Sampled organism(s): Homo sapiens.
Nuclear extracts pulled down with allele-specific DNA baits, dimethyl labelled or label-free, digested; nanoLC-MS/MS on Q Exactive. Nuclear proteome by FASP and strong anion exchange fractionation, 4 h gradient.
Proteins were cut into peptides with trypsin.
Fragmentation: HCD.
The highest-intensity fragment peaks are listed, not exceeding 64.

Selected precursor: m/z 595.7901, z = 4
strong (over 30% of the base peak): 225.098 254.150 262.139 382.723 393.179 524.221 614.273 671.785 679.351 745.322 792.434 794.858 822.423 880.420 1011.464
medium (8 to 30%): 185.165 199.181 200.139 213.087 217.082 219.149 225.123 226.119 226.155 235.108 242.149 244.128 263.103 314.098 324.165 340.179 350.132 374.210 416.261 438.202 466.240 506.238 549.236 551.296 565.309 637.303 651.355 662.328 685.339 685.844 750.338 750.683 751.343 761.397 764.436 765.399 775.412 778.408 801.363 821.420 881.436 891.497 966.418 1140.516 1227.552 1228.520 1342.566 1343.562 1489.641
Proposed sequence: LQSHVNIVFDSEMDKLMMDK [secure, 99%]
Precursor error: +1.7 ppm
Protein's organism: Homo sapiens
Fragment annotation: internal SE = 217.082; internal SH = 225.098; b2-17 = 225.123; internal FD-28 = 235.108; b2 = 242.149; y2-18 = 244.128; y2 = 262.139; internal FD = 263.103; internal SHV = 324.165; b6^2+ = 340.179; internal FDS = 350.132; y3 = 393.179; b4 = 466.240; y8^2+ = 506.238; y4 = 524.221; b5 = 565.309; y10^2+ = 614.273; y5 = 637.303; a6 = 651.355; b6-17 = 662.328; y11^2+ = 671.785; b6 = 679.351; b12^2+ = 685.339; b12^2+ 13C = 685.844; y12^2+ = 745.322; a7 = 764.436; y6 = 765.399; b7-17 = 775.412; b7 = 792.434; y13^2+ = 794.858; y7 = 880.420; b8 = 891.497; y8 = 1011.464; y9 = 1140.516; y11 = 1342.566; y11 13C = 1343.562; y12 = 1489.641